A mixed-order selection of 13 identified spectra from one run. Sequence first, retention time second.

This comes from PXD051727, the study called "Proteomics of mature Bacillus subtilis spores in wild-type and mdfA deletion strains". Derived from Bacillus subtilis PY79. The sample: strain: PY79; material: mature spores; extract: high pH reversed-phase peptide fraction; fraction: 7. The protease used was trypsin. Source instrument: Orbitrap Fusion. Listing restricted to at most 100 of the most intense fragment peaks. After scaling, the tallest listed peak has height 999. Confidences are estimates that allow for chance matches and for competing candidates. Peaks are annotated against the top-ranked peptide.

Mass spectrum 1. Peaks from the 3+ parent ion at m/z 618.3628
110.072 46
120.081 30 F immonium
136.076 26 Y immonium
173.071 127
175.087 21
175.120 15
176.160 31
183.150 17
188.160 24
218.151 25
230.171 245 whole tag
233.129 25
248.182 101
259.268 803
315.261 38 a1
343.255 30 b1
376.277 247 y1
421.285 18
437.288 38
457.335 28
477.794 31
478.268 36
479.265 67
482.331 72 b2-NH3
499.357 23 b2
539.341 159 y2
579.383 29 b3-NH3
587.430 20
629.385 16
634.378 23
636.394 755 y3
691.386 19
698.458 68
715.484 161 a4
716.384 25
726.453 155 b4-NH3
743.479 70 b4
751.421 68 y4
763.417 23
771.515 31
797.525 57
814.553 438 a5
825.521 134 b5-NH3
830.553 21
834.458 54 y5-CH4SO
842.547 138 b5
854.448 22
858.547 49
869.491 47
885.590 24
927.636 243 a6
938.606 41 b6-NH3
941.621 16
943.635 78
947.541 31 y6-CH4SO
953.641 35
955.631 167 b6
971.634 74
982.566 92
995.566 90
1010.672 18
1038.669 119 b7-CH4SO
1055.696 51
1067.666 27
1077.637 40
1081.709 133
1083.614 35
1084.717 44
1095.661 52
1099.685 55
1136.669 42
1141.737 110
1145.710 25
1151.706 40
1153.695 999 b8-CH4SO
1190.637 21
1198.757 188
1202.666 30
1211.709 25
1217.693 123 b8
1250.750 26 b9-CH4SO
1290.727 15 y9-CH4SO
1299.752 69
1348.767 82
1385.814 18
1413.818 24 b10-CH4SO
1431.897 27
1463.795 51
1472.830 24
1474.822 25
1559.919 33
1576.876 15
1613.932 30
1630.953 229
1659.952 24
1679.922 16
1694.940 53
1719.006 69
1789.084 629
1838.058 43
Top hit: (+229.16)-IRPFVLM(+15.99)DPYK(+229.16)
Assignment confidence: high, 99%
Other possibilities: none found
Retention time: 69.9 min

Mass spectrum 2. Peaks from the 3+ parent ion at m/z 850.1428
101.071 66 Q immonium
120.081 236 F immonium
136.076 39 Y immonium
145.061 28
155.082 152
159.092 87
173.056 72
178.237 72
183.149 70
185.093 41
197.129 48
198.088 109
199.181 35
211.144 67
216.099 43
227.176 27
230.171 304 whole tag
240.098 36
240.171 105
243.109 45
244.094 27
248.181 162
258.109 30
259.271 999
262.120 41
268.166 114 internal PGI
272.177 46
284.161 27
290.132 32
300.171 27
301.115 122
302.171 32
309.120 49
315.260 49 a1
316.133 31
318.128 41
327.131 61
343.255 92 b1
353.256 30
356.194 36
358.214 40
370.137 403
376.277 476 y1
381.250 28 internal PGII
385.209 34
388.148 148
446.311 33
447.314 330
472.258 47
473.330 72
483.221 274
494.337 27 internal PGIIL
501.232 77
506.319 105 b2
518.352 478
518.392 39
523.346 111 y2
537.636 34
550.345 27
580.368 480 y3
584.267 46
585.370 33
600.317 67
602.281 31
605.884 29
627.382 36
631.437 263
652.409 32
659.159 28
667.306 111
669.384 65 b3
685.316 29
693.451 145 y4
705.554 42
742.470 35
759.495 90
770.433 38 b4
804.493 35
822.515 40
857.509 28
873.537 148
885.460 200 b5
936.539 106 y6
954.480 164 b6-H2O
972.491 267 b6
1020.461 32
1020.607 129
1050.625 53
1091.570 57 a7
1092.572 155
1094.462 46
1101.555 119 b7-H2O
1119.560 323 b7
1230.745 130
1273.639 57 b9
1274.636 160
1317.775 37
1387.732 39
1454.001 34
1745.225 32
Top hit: (+229.16)-IYYTDSFPGIILDQLGFK(+229.16)
Assignment confidence: high, 99%
Other possibilities: none found
Retention time: 113.3 min

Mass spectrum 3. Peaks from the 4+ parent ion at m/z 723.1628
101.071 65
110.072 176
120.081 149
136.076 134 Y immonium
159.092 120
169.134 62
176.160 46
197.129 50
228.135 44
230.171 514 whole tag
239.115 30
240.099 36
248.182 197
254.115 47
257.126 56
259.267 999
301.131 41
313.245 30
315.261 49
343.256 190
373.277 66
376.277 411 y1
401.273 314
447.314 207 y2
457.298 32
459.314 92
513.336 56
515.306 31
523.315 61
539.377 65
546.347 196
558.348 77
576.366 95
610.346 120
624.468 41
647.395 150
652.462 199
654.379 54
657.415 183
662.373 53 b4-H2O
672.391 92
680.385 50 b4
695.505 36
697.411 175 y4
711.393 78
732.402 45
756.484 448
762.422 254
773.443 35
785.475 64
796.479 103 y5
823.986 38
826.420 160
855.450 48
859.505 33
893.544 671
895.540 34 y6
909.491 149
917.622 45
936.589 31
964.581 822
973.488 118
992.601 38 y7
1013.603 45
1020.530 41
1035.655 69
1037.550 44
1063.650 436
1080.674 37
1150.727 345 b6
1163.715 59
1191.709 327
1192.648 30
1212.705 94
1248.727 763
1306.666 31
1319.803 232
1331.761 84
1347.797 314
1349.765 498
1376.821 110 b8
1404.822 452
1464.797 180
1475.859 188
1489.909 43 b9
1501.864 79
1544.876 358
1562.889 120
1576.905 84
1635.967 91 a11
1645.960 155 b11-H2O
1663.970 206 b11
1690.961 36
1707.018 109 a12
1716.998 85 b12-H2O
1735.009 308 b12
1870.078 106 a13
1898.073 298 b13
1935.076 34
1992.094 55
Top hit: (+229.16)-SSYLIK(+229.16)PELSSAYPVVSYAK(+229.16)
Assignment confidence: fairly high, 90%
Other possibilities: none found
Retention time: 81.0 min

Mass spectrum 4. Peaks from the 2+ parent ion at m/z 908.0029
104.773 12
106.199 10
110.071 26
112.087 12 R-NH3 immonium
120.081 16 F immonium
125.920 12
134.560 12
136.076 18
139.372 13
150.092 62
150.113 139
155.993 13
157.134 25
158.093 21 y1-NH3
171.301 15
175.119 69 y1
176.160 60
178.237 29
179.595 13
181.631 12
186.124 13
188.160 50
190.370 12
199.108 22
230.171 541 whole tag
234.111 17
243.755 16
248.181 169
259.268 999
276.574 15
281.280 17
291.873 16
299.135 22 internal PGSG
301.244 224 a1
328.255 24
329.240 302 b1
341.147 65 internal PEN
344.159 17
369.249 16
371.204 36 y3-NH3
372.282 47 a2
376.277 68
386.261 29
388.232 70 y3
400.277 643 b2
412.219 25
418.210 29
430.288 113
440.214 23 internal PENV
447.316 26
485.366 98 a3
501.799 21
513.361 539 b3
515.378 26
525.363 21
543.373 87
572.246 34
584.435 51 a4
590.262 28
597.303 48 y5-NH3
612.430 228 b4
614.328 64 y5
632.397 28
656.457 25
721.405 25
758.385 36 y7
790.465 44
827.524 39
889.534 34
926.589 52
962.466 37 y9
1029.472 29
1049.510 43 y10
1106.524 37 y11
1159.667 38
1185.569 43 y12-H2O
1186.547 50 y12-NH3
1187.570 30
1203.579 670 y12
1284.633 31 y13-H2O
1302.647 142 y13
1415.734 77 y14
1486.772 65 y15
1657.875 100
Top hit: (+229.16)-VAIVPGSGFGSPENVR
Assignment confidence: high, 99%
Other possibilities: none found
Retention time: 64.6 min

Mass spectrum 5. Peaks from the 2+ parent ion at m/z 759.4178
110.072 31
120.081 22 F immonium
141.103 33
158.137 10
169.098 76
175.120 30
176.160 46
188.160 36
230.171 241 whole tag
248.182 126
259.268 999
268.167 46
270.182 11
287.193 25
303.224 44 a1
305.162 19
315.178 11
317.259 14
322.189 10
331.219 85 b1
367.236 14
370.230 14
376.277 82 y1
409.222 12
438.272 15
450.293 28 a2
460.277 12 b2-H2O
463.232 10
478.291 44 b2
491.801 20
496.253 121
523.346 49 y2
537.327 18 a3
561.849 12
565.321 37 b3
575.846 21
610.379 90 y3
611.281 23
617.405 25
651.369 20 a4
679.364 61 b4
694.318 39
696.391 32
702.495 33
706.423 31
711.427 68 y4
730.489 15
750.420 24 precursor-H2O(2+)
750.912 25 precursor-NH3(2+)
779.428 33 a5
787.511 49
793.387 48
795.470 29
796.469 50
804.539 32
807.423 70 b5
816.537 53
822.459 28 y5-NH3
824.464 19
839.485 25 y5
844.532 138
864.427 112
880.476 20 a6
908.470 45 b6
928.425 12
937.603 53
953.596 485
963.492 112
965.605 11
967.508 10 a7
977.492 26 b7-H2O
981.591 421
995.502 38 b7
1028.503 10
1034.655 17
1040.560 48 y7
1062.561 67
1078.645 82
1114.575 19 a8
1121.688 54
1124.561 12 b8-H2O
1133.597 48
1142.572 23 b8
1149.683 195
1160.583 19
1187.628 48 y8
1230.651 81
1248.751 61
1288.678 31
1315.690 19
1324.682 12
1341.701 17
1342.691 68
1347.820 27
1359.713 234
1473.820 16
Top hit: (+229.16)-TFSNQTSFK(+229.16)
Assignment confidence: high, 99%
Other possibilities: none found
Retention time: 46.3 min

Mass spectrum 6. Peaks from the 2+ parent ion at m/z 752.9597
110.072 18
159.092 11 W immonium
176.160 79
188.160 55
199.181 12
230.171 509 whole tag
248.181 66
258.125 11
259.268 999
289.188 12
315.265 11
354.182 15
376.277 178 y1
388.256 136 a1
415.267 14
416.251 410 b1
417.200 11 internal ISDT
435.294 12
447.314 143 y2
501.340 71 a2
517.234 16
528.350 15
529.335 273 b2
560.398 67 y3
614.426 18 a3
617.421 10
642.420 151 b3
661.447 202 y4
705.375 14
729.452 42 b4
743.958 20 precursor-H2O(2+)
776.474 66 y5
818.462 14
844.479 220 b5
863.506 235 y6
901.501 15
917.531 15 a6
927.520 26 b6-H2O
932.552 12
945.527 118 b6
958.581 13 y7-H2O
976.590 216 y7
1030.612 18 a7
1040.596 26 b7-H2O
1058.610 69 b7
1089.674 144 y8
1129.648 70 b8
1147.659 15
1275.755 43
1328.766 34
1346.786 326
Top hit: (+229.16)-WIISDTLAK(+229.16)
Assignment confidence: high, 99%
Other possibilities: none found
Retention time: 81.5 min

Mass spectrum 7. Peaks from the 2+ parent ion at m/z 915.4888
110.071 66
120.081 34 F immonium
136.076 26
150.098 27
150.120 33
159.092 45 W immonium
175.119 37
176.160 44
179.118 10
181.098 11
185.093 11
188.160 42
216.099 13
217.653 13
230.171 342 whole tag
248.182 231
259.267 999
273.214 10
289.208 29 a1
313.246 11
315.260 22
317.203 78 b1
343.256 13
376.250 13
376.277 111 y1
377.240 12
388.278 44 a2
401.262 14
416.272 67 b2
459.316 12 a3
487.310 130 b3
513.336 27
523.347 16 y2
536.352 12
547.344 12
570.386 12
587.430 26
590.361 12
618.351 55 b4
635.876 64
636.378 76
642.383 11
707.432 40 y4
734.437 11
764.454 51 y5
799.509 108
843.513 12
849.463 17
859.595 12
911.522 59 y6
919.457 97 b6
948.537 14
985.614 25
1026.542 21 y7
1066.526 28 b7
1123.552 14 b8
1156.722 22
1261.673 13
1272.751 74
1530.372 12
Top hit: (+229.16)-SVAMWDFGPSFK(+229.16)
Assignment confidence: high, 99%
Other possibilities: none found
Retention time: 89.2 min

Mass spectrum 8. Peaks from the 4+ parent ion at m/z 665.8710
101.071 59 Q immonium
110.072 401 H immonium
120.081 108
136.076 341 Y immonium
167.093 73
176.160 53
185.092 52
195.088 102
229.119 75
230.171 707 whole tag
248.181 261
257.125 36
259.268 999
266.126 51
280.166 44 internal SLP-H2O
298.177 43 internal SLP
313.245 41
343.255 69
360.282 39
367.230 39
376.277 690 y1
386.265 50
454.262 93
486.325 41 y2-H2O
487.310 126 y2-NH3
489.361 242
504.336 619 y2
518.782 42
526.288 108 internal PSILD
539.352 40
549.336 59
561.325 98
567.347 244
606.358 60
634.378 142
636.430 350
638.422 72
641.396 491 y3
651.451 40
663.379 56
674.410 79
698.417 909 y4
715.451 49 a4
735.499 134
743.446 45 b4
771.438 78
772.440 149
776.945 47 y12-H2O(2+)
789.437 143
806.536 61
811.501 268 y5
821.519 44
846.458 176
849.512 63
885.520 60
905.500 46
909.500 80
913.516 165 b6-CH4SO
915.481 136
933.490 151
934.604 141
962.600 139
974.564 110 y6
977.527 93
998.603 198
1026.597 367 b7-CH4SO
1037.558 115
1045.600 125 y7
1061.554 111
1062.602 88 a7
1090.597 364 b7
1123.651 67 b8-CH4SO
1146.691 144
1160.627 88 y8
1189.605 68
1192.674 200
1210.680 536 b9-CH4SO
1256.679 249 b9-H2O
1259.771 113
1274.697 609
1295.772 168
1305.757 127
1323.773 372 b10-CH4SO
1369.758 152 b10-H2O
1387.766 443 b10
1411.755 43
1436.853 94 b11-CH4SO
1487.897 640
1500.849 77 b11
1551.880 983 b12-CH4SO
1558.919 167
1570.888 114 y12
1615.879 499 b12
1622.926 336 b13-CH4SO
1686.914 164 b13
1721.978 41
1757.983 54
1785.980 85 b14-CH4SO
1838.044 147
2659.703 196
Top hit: (+229.16)-RPM(+15.99)LM(+15.99)SLPSILDAYIGHQK(+229.16)
Assignment confidence: high, 99%
Other possibilities: none found
Retention time: 85.7 min

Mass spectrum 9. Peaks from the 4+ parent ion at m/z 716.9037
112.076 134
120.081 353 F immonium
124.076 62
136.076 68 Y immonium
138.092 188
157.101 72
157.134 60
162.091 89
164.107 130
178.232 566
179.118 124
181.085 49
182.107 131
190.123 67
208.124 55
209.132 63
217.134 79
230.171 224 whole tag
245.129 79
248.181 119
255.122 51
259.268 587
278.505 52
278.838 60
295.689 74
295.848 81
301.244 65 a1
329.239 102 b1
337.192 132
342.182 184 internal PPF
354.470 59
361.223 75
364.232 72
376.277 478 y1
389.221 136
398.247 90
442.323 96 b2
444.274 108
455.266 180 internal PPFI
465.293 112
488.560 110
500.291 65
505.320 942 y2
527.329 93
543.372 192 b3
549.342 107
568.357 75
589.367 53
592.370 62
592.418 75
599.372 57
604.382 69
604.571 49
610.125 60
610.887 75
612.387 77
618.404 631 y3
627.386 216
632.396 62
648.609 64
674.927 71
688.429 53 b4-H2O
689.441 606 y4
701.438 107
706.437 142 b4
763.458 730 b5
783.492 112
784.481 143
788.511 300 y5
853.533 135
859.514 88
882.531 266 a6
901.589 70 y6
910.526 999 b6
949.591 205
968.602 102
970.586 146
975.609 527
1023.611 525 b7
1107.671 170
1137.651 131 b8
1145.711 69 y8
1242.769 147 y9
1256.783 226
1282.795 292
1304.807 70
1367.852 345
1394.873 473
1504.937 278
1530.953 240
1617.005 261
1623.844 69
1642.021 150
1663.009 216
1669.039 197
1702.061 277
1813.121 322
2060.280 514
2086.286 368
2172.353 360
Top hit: (+229.16)-VLTYGFINQQNDPPFIVAIEK(+229.16)
Assignment confidence: high, 99%
Other possibilities: none found
Retention time: 108.2 min

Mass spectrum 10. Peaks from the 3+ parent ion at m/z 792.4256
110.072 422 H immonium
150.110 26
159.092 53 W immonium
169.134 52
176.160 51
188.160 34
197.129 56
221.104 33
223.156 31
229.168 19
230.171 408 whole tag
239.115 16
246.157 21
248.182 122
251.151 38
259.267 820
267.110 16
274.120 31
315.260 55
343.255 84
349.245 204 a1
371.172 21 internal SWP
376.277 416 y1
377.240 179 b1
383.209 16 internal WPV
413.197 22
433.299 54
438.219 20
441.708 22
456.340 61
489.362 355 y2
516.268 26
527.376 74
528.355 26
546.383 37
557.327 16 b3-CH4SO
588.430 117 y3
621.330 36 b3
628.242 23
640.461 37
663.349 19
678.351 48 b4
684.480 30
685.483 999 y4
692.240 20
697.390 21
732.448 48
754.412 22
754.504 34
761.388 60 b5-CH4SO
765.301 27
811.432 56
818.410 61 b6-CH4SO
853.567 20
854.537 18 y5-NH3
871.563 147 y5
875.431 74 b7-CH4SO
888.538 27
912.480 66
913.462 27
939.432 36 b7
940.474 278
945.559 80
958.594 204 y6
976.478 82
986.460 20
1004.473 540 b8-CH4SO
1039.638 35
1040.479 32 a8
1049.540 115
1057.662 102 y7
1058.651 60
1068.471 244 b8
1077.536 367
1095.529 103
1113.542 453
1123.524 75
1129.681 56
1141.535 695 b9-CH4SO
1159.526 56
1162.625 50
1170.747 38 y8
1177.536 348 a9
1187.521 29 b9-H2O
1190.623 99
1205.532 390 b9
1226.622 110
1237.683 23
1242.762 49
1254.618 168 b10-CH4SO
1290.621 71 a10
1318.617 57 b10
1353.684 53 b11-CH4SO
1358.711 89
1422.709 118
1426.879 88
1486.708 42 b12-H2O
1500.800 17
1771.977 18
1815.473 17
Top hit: (+229.16)-FPM(+15.99)GM(+15.99)GGEHLVSWPVIK(+229.16)
Assignment confidence: high, 99%
Other possibilities: none found
Apparently also in the isolation window: (+229.16)-IIALGGVGEIGK(+229.16) (2+, m/z 793.01): y2 (433.30); b2 (456.34); b3 (527.38); y3 (546.38); b4 (640.46); y5 (732.45); b6 (754.50); y7 (888.54); y8 (945.56); b9 (1039.64); y9 (1058.65); y10 (1129.68); y11 (1242.76)
Retention time: 80.5 min

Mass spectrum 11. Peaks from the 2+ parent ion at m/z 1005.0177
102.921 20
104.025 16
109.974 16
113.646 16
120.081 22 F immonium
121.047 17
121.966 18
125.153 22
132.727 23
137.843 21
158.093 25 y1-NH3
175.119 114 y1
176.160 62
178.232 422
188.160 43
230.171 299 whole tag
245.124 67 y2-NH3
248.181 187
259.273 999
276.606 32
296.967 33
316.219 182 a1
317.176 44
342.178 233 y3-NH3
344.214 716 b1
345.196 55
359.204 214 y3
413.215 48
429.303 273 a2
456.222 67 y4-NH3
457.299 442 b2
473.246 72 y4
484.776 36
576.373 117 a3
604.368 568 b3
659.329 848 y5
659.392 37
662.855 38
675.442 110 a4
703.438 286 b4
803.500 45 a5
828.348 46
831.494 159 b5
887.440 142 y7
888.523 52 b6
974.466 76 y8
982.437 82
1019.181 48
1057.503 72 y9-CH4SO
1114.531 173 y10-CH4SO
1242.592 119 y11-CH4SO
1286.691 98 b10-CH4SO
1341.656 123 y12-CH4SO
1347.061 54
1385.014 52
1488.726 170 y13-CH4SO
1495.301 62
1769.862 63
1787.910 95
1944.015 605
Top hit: (+229.16)-NIFVQGM(+15.99)SLDWNPSR
Assignment confidence: fairly high, 90%
Other possibilities: none found
Retention time: 75.2 min

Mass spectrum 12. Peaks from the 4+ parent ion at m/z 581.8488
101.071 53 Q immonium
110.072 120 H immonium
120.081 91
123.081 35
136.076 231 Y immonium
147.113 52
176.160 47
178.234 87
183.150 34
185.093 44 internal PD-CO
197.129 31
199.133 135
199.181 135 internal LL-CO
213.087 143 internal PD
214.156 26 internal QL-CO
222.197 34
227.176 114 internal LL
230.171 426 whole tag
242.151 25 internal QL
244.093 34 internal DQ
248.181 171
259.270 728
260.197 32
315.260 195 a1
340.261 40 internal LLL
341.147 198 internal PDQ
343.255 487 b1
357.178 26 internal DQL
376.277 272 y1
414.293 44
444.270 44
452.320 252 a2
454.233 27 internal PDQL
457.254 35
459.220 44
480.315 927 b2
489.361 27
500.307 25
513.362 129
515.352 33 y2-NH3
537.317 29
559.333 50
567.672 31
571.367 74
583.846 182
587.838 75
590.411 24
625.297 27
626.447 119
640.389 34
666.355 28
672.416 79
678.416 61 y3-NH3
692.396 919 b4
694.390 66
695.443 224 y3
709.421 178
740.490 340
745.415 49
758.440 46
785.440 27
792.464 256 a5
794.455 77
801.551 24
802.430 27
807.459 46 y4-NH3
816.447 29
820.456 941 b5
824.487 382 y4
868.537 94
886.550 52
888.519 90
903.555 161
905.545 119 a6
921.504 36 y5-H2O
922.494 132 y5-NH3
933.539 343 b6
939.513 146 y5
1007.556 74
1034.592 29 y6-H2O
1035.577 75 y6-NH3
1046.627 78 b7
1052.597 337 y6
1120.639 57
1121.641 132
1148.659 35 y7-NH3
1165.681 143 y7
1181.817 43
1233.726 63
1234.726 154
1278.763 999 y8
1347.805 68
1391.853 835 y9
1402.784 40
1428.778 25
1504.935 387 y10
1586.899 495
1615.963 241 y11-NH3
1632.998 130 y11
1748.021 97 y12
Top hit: (+229.16)-IHPDQLLLLIDEYRK(+229.16)
Assignment confidence: high, 99%
Other possibilities: none found
Retention time: 94.9 min

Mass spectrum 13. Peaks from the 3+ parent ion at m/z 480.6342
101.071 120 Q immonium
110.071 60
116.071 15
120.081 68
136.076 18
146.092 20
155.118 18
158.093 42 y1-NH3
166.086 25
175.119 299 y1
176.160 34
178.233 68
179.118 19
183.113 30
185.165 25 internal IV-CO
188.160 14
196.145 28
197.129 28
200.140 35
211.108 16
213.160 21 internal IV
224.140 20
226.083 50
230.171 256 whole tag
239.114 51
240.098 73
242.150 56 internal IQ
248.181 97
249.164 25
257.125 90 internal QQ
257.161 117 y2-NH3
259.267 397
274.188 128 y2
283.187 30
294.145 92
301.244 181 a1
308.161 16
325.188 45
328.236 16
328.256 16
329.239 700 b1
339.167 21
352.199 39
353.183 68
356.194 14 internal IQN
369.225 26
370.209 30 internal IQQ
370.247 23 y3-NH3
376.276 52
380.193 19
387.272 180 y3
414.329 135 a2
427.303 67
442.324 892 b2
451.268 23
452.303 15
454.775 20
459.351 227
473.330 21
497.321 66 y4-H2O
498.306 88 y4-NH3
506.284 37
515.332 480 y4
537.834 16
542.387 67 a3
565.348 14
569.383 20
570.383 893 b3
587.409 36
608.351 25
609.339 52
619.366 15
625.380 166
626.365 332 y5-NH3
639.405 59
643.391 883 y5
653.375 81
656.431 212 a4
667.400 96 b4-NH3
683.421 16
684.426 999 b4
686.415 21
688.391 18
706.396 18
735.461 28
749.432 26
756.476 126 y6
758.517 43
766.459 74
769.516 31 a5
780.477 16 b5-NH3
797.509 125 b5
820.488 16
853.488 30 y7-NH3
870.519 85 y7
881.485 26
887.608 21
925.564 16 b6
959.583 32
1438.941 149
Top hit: (+229.16)-VIQNIQQIVR
Assignment confidence: high, 99%
Other possibilities: none found
Retention time: 70.4 min